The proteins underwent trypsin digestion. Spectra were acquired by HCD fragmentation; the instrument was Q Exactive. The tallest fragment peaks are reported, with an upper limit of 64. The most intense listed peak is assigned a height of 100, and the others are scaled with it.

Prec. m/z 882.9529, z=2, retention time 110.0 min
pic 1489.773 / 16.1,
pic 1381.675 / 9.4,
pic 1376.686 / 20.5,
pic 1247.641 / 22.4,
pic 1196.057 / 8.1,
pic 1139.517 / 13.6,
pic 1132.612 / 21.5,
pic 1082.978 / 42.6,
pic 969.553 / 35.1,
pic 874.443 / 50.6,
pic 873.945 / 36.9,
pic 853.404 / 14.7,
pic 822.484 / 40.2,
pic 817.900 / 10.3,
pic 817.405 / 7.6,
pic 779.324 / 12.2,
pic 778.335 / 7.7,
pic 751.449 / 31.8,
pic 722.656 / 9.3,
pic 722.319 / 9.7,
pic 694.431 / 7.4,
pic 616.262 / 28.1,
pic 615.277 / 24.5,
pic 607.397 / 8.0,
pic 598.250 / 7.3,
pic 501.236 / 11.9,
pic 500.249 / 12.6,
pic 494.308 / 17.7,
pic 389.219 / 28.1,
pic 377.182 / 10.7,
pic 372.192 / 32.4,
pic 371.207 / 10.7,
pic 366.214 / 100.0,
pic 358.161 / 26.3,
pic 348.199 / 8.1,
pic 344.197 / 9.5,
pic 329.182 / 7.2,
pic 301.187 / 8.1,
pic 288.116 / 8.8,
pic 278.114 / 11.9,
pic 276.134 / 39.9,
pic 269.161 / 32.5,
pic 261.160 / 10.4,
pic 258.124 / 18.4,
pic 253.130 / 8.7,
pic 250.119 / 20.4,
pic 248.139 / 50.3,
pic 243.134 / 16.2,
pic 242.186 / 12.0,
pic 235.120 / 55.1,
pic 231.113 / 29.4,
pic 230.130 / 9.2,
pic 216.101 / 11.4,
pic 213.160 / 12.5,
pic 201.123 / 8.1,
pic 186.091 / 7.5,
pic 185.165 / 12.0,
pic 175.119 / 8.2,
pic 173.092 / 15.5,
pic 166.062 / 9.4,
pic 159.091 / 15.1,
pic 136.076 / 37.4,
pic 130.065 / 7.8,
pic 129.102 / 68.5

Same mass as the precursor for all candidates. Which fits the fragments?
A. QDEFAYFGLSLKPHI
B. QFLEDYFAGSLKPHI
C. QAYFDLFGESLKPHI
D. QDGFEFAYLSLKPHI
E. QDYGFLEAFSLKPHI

B: QFLEDYFAGSLKPHI. b and y ions matched in the spectrum: 6 for A, 15 for B, 6 for C, 6 for D and 6 for E.

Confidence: very strong, 99%
Annotation: y2 (269.16) | y3 (366.21) | y4 (494.31) | y5 (607.40) | y6 (694.43) | y7 (751.45) | y8 (822.48) | y9 (969.55) | y10 (1132.61) | y11 (1247.64) | y12 (1376.69) | y13 (1489.77) | b2 (276.13) | b3 (389.22) | b14(2+) (817.41) | b2-H2O (258.12) | b3-H2O (371.21) | b3-NH3 (372.19) | b4-H2O (500.25) | b4-NH3 (501.24) | b5-H2O (615.28) | b5-NH3 (616.26) | b6-H2O (778.34) | b6-NH3 (779.32) | b12-H2O (1381.68) | a2 (248.14) | precursor-H2O(2+) (873.95) | precursor-NH3(2+) (874.44) | internal-SL (201.12) | internal-PH (235.12) | internal-LK (242.19) | internal-LE (243.13) | internal-FL (261.16) | internal-AGSL (329.18) | internal-LED (358.16) | Y immonium (136.08) | b14(2+) iso1 (817.90)